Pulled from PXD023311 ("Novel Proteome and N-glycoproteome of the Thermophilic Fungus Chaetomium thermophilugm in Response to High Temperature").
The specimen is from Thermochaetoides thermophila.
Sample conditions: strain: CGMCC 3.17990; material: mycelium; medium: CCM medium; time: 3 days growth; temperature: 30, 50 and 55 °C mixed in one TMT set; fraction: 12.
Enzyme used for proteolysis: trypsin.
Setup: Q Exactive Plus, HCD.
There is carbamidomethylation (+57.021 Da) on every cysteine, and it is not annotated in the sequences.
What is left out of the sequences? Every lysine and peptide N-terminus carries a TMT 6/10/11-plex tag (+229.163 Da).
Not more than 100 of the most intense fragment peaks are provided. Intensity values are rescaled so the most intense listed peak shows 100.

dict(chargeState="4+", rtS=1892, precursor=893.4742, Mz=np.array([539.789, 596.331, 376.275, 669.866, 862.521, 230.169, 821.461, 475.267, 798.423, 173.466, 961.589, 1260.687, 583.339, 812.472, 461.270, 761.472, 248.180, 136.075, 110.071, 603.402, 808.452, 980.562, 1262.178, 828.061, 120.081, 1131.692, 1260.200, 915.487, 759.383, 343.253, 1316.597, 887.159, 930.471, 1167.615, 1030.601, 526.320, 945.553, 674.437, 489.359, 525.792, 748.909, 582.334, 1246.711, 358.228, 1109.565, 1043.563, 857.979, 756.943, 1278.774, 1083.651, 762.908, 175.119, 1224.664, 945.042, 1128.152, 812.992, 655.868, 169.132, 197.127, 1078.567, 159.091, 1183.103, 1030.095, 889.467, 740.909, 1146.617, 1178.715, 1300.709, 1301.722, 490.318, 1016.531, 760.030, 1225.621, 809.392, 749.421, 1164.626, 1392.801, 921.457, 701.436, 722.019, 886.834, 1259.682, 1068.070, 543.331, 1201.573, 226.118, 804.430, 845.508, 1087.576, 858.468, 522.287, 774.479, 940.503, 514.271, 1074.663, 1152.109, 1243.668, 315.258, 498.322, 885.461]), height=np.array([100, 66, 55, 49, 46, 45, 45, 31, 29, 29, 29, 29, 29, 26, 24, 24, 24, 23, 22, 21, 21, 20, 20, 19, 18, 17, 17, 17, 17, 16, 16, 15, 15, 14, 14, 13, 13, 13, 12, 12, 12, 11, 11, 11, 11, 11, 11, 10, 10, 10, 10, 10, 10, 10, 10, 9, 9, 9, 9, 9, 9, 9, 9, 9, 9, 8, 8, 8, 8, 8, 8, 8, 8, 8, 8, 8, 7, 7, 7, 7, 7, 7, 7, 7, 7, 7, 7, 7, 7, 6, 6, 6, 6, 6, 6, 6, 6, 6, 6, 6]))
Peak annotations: 539.789 [b_8(2+)], 596.331 [b_9(2+)], 376.275 [y_1], 669.866 [b_10(2+)], 862.521 [y_6], 230.169 [intact tag], 475.267 [b_7(2+)], 798.423 [b_12(2+)], 961.589 [y_7], 812.472 [b_6], 761.472 [y_5], 110.071 [imm H], 603.402 [y_3], 120.081 [imm F], 1131.692 [y_9], 343.253 [b_1], 674.437 [y_4], 489.359 [y_2], 857.979 [y_15(2+)], 762.908 [b_11(2+)], 1078.567 [b_8], 159.091 [imm W], 1392.801 [y_11], 1074.663 [y_8], 315.258 [a_1]
Candidates: {"ITVGPDHELFWAM[Oxidation]NGAGHNFGIVTSANIK": 0.90}
Mods: oxidation on M13
Elemental formula: C156[13C]8H250N40[15N]2O45S
Precursor error: +5.1 ppm
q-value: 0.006
Protein: Putative FAD binding protein (CTHT_0046740, G0S9Q6)
Order taken from the database: T2-D6, M13-N14, G15-H18, N19-F20